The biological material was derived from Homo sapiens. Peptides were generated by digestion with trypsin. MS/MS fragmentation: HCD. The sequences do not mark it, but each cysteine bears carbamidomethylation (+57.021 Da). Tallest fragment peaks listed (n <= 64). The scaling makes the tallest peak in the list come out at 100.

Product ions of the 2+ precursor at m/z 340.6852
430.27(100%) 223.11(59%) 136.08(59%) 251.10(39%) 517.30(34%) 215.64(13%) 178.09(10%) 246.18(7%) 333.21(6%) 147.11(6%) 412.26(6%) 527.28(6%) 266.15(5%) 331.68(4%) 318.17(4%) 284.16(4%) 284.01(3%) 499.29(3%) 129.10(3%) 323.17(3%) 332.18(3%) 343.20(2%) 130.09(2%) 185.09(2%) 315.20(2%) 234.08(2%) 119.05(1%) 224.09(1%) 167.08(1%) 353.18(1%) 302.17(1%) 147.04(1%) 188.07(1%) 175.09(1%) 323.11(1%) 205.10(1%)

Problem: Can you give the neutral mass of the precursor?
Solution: It comes to 679.356 Da, via (m/z − 1.00728) × 2.

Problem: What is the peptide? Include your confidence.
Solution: YSPSVK - confident

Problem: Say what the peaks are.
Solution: 147.11 (y1 +K); 246.18 (y2 +V); 333.21 (y3 +S); 430.27 (y4 +P); 215.64 (y4++); 517.30 (y5 +S); 251.10 (b2 +YS); 129.10 (y1-H2O); 130.09 (y1-NH3); 315.20 (y3-H2O); 412.26 (y4-H2O); 499.29 (y5-H2O); 223.11 (a2); 331.68 (precursor-H2O++); 167.08 (int. SP-H2O); 185.09 (int. SP); 266.15 (int. PSV-H2O); 284.16 (int. PSV); 136.08 (Y immonium)

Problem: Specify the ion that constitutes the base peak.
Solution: The peak at m/z 430.27 is assigned to y4, which represents the last 4 residues (PSVK), charge 1+.

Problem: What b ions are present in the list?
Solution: b2.

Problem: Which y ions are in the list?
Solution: y1, y2, y3, y4 and y5.